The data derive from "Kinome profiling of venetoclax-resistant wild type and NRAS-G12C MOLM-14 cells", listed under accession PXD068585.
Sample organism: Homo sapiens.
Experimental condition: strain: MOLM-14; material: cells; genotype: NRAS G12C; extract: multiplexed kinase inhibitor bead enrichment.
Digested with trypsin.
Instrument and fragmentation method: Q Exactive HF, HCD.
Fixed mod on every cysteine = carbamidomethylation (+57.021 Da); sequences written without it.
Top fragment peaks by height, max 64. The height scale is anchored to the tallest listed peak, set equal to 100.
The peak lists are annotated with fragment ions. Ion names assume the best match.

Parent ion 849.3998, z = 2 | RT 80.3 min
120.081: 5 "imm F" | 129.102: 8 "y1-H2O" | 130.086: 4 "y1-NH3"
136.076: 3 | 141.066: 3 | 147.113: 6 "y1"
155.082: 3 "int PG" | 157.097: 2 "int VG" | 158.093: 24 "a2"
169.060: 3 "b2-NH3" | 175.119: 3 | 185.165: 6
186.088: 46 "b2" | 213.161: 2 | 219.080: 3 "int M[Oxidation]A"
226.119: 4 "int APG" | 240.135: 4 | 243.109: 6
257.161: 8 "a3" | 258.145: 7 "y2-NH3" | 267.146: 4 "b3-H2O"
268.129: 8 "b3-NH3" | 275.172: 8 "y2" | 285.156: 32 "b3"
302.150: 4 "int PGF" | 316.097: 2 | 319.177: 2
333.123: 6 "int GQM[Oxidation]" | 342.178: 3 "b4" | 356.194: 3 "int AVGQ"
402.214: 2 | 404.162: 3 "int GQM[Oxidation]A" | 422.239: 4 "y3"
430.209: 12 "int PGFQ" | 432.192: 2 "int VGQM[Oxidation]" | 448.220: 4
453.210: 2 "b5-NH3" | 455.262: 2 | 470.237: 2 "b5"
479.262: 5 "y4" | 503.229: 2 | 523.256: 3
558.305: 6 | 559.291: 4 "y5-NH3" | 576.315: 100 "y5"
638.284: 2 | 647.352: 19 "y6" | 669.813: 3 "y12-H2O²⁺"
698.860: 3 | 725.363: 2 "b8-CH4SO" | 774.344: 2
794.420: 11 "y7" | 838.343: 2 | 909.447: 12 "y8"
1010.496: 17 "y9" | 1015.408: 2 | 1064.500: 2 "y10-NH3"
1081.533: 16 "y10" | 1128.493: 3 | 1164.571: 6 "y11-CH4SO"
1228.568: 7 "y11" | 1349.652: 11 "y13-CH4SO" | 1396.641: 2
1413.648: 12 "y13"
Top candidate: NAVGQM[Oxidation]ATDFAPGFQK, probability 99%
Modified residues: oxidation on M6
Formula: C74H112N20O24S
Monoisotopic mass: 1696.7879 Da
Matched intensity: 87%
Bonds covered: 14 of 15
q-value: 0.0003
Source protein: Importin-5 (IPO5, O00410)
Location: 421-436
Peptide ends: one end was not made by the enzyme
Order not shown by the fragments: N1-A2